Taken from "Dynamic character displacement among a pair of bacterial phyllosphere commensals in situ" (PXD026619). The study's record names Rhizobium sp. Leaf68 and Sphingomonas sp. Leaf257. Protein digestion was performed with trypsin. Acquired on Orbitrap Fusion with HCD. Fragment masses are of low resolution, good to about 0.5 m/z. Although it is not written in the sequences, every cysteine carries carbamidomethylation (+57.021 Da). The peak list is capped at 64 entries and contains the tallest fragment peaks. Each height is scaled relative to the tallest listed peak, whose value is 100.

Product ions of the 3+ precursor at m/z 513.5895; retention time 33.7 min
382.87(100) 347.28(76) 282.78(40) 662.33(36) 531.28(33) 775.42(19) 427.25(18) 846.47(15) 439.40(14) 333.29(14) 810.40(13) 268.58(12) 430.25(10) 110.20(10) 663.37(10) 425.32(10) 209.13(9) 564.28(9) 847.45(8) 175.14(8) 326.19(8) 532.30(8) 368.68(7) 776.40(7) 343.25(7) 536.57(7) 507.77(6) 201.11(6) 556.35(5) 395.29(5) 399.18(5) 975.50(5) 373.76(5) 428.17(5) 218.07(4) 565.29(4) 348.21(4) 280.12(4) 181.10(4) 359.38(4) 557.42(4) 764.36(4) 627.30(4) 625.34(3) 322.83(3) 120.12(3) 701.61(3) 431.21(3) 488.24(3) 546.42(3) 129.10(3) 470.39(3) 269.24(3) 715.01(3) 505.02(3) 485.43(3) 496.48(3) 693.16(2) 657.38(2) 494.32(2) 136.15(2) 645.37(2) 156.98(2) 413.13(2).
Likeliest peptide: HAAFHEALMTSPAR (high)
Chemical formula: C67H103N21O19S
Cleavages seen: 12 of 13
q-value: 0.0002
Protein match: DsbA family protein (HKX05_19330, A0A7Y7QZE5)
Protein positions: 112-125
Order not shown by the fragments: P12-A13
Fragment annotation: 120.12: imm. F, 175.14: y1, 181.10: a2, 209.13: b2, 280.12: b3, 282.78: b5(2+), 326.19: y3-17, 343.25: y3, 347.28: b6(2+), 382.87: b7(2+), 427.25: b4, 428.17: b4 iso1, 430.25: y4, 431.21: y4 iso1, 439.40: b8(2+), 488.24: y9(2+), 531.28: y5, 532.30: y5 iso1, 564.28: b5, 565.29: b5 iso1, 662.33: y6, 663.37: y6 iso1, 701.61: y13(2+), 764.36: b7, 775.42: y7, 776.40: y7 iso1, 846.47: y8, 847.45: y8 iso1, 975.50: y9